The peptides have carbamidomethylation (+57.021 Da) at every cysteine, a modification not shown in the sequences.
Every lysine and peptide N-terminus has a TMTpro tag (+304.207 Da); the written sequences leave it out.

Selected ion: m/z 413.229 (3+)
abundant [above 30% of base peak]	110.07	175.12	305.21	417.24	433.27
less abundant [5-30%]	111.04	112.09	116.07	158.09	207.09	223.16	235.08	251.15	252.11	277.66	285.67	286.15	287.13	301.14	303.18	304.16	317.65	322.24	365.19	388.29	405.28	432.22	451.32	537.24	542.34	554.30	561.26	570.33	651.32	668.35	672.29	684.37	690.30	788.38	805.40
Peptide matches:
1) QHNHLER [99%]
PTMs: only the fixed ones
Molecular formula: C46[13C]7H85N17[15N]2O15
Monoisotopic mass: 1236.6648 Da
Bonds covered: 6 of 6
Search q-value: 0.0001
From protein: Oxysterol-binding protein 1 (Osbp, Q3B7Z2)
Taxon: Mus musculus
Measured neutral mass: 1236.665 Da
Order taken from the database: none
Explained peaks:
175.12  y1+
304.16  y2+
417.24  y3+
554.30  y4+
277.66  y4++
668.35  y5+
805.40  y6+
433.27  b1+
570.33  b2+
285.67  b2++
684.37  b3+
158.09  y1-NH3+
286.15  y2-H2O+
287.13  y2-NH3+
651.32  y5-NH3+
788.38  y6-NH3+
405.28  a1+
542.34  a2+
223.16  internal HL-CO
251.15  internal HL
252.11  internal HN
365.19  internal NHL
110.07  H immonium
112.09  R-NH3 immonium
305.21  whole tag

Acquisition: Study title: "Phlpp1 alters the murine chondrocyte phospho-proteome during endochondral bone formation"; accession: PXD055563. Organism: Mus musculus. The sample: material: chondrocytes; extract: total protein (unenriched); fraction: 04. Proteins were subjected to digestion with trypsin. Instrument for these spectra: Orbitrap Fusion Lumos.